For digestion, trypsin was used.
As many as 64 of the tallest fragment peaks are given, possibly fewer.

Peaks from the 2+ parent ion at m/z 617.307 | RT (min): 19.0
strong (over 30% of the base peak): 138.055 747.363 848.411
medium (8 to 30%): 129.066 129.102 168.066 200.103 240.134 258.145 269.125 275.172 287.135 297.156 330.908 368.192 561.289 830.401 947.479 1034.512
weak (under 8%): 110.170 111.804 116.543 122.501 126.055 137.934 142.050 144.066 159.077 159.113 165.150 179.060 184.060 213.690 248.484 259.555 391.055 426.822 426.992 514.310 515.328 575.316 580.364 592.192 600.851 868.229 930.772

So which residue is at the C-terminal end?
Residue: lysine (K).

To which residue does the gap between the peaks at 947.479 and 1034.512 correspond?
Spacing 87.033 -> serine (S), residue mass 87.032.

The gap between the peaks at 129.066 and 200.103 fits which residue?
The observed gap, 71.037, agrees with the residue mass of alanine (A), 71.037.

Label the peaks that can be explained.
mz,ion
275.172,y2
575.316,y5
747.363,y7
848.411,y8
947.479,y9
1034.512,y10
129.066,b2
200.103,b3
287.135,b4
129.102,y1-H2O
258.145,y2-NH3
830.401,y8-H2O
269.125,b4-H2O
368.192,b5-H2O
159.077,int. AS

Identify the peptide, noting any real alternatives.
GAASVTGDQTAQK (prob. 0.99)